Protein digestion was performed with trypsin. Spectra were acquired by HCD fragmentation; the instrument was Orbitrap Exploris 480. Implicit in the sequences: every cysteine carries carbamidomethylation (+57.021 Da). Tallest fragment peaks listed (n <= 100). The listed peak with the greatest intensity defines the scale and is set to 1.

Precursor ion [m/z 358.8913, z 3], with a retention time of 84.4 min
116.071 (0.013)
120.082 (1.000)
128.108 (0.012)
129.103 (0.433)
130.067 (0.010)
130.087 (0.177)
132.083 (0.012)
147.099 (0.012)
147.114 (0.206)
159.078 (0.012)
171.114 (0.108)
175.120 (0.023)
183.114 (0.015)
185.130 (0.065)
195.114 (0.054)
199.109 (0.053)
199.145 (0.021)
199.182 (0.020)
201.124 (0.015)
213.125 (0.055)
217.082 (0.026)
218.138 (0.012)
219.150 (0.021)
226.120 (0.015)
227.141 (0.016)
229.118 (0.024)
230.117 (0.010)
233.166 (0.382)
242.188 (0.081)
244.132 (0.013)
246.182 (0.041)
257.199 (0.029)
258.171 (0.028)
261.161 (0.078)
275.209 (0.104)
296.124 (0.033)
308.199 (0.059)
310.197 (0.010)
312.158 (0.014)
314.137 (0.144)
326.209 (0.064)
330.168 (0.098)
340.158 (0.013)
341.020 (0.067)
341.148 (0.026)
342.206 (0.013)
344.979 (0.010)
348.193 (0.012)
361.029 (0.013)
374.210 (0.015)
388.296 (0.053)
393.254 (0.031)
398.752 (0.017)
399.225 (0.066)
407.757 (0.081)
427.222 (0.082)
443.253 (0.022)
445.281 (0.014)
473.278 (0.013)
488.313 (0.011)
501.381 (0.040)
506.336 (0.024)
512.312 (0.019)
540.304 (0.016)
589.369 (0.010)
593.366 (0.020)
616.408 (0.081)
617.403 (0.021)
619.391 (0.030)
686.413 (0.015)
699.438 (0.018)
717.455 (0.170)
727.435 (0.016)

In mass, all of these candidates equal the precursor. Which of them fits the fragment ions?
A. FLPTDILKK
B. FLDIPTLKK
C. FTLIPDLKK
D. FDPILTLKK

(A)

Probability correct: 99%
Peak labels: {"y1": 147.11, "y2": 275.21, "y3": 388.30, "y4": 501.38, "y5": 616.41, "y6": 717.46, "y7++": 407.76, "b2": 261.16, "y1-H2O": 129.10, "y1-NH3": 130.09, "y2-H2O": 257.20, "y6-H2O": 699.44, "y7-H2O++": 398.75, "a2": 233.17, "int(PT-CO)": 171.11, "int(PT)": 199.11, "int(DI-CO)": 201.12, "int(TD)": 217.08, "int(DI)": 229.12, "int(LK)": 242.19, "int(PTD-H2O)": 296.12, "int(TDI-H2O)": 312.16, "int(PTD)": 314.14, "int(TDI)": 330.17, "int(DIL)": 342.21, "int(LPTD)": 427.22, "int(TDIL)": 443.25, "int(PTDIL)": 540.30, "immonium F": 120.08}